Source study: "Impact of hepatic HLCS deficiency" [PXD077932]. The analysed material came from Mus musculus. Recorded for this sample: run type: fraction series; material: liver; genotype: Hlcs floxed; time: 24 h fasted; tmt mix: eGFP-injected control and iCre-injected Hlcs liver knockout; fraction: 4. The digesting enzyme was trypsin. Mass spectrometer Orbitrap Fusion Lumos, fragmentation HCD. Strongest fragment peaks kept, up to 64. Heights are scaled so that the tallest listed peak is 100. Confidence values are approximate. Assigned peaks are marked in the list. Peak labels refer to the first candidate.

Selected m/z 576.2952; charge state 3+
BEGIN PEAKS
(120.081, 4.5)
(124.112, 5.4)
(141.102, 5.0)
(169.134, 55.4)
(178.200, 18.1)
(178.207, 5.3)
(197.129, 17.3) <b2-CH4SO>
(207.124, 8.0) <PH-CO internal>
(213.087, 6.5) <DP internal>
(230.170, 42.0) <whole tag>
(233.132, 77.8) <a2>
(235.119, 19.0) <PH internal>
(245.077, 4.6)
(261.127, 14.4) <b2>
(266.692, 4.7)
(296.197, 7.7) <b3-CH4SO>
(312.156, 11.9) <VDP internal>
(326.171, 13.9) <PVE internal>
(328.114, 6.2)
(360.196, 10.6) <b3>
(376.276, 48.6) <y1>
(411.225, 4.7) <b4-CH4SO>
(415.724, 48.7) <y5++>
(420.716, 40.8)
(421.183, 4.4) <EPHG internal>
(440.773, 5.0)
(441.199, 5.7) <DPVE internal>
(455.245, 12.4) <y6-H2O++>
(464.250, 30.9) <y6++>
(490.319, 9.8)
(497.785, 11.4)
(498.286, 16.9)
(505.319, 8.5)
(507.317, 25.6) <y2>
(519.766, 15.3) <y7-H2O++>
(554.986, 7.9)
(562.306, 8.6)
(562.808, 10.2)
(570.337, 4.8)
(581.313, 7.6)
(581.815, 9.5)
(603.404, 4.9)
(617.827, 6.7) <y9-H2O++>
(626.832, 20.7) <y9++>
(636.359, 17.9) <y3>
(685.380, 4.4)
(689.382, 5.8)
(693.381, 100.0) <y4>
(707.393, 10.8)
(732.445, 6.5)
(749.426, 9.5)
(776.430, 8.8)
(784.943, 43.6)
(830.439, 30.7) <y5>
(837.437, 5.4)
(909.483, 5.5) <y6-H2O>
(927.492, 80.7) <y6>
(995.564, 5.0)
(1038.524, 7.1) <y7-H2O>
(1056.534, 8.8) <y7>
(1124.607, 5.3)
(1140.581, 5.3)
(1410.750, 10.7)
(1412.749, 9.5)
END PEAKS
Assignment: M[Oxidation]IVDPVEPHGEMK[TMT6plex]
Chance of being right: 0.99
Molecular formula: C72[13C]4H124N17[15N]O23S2; Monoisotopic mass: 1725.8633 Da; Error: +0.3 ppm; Backbone bonds with an ion: 10 of 12; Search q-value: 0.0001; Source protein: Transcription intermediary factor 1-beta (Trim28, Q62318); Residues: 379-391; Organism: Mus musculus; Precursor neutral mass: 1725.864 Da; Order not fixed by the main ion series: M1-I2, P5-V6